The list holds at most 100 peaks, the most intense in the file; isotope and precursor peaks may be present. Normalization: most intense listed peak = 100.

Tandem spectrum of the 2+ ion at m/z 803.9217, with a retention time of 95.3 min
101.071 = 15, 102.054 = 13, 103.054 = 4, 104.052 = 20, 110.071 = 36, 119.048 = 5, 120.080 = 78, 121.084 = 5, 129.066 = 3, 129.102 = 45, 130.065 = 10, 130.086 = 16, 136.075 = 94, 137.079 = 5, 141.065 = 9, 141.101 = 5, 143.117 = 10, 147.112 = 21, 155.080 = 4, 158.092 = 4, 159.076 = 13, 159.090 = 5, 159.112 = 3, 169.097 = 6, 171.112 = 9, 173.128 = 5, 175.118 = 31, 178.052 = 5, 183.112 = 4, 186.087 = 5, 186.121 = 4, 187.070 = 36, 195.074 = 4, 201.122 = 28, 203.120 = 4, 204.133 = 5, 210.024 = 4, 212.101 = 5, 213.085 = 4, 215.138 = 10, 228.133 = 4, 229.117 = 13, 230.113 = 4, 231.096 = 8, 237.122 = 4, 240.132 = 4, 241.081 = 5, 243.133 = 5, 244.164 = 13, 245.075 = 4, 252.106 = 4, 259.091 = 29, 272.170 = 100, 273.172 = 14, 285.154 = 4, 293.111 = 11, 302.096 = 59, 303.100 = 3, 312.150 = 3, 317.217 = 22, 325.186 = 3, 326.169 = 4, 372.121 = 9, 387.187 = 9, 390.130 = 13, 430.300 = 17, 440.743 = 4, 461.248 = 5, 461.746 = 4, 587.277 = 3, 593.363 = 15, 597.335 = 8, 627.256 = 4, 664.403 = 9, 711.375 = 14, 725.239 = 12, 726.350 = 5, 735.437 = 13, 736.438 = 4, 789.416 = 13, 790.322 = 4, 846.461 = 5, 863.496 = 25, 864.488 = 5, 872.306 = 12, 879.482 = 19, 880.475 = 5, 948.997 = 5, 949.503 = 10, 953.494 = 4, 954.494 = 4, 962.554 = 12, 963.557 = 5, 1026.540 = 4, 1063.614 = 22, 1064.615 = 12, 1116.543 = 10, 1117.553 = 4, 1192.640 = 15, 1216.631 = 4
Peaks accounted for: 101.071 [imm(Q)], 102.054 [imm(E)], 129.102 [y1-H2O+], 130.086 [y1-NH3+], 136.075 [imm(Y)], 137.079 [imm(Y) isotope], 147.112 [y1+], 159.076 [a2+], 187.070 [b2+], 302.096 [b3+], 303.100 [b3+ isotope], 317.217 [y3+], 430.300 [y4+], 593.363 [y5+], 627.256 [b6-H2O+], 664.403 [y6+], 735.437 [y7+], 736.438 [y7+ isotope], 846.461 [y8-NH3+], 863.496 [y8+], 962.554 [y9+], 963.557 [y9+ isotope], 1063.614 [y10+], 1064.615 [y10+ isotope], 1192.640 [y11+]
What it could be:
  GEDLETVQAAYLGLK 99%
PTMs: none
Monoisotopic mass: 1605.8250 Da
Precursor mass error: +2.4 ppm
Bonds covered: 12 of 14
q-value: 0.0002
Precursor neutral mass: 1605.829 Da

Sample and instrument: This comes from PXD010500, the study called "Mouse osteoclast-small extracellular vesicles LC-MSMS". This one is from Mus musculus. The sample: strain: RAW264.7; material: small extracellular vesicles from maturing osteoclasts; treatment: RANKL 100 ng/mL and M-CSF 10 ng/mL; medium: alpha-MEM with 10% FBS; extract: 100,000 g pellet, tryptic digest. Peptides were produced with trypsin as the protease. Run on Q Exactive.